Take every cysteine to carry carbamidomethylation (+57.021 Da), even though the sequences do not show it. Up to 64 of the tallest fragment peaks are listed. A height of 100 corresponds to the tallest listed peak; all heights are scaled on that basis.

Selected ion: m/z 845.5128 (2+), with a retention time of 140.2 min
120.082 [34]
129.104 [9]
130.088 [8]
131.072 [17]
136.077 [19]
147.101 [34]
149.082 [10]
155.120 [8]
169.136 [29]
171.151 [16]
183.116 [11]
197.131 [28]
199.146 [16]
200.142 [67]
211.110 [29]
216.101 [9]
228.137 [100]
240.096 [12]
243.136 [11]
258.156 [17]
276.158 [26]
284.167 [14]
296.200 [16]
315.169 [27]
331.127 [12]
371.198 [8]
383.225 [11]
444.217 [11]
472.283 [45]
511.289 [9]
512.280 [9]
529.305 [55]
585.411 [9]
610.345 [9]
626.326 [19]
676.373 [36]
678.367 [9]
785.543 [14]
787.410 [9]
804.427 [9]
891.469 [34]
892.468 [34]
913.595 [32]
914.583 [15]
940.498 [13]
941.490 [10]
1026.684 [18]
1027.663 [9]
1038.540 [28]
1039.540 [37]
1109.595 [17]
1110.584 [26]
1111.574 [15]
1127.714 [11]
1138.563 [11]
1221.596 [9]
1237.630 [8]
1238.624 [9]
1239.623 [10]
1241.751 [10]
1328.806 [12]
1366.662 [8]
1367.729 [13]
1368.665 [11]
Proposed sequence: VVYSNTIQSIIAIIR
Posterior probability: 90%
Modified residues: none
Molecular formula: C77H132N20O22
Share of listed intensity explained: 13%
Cleavages seen: 8 of 14
Observed mass: 1689.011 Da
Peptide ends: one end was not made by the enzyme
Order not shown by the fragments: S9-I10, I11-R15
Marked peaks: 913.60 y8, 136.08 imm(Y), 1026.68 y9, 171.15 a2, 199.15 b2, 785.54 y7, 1328.81 y12, 1127.71 y10, 1241.75 y11, 585.41 y5

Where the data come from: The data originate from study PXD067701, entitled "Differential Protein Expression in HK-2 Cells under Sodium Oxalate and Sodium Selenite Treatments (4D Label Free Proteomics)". The material is from Homo sapiens. Conditions of this sample: strain: HK-2; material: cells. The peptides come from proteins digested with trypsin. Instrument = Q Exactive; fragmentation = HCD.